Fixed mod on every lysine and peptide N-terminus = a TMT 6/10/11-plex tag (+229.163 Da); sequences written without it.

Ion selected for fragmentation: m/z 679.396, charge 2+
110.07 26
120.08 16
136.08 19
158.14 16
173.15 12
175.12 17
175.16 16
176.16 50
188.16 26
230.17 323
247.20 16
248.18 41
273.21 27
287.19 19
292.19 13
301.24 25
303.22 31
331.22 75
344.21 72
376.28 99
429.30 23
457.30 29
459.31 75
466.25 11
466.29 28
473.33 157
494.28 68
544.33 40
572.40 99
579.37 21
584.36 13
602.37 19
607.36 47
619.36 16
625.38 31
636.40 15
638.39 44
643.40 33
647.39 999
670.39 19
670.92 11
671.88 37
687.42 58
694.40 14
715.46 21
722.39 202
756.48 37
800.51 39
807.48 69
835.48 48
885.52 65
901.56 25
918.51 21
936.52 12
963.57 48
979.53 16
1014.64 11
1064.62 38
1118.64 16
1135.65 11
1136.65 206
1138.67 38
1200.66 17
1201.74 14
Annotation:
376.28,y1
636.40,y3
331.22,b1
494.28,b2
607.36,b3
722.39,b4
835.48,b5
459.31,y2-CH4SO
572.40,y3-CH4SO
619.36,y3-NH3
687.42,y4-CH4SO
800.51,y5-CH4SO
963.57,y6-CH4SO
918.51,b6-CH4SO
303.22,a1
466.29,a2
579.37,a3
694.40,a4
807.48,a5
647.39,precursor-CH4SO^2
670.39,precursor-H2O^2
136.08,Imm-Y
230.17,tag ion
Peptide call: TYLDIM(+15.99)K, probability 98%
Chemical formula: C56[13C]8H106N10[15N]2O17S | Matched intensity: 64% | Cleavages seen: 6 of 6 | Source protein: Rhoptry neck protein 2 (ron2, B9A597) | Location: 614-620 | Organism: Plasmodium falciparum | Observed mass: 1356.777 Da

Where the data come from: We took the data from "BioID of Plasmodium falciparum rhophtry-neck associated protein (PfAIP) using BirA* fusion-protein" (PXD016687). The origin of the sample is Plasmodium falciparum. The study characterises the rhoptry protein ARO and its interacting protein AIP in Plasmodium falciparum and their role in red blood cell invasion. Proximity biotinylation (DiQ-BioID) was used: parasites expressing PfAIP-2xFKBP-GFP and a mCherry-FRB-BirA* ligase were split into rapalog-treated and untreated cultures, biotinylated proteins were enriched and compared by TMT labelling. Conditions of this sample: material: schizont-infected erythrocytes; genotype: PfAIP-2xFKBP-GFP with mCherry-FRB-BirA* ligase; extract: streptavidin enrichment of biotinylated proteins; method: TMT labelling, nanoLC-MS/MS Q Exactive Plus, positive DDA; mixed samples: rapalog-treated and untreated. Cleavage enzyme: trypsin.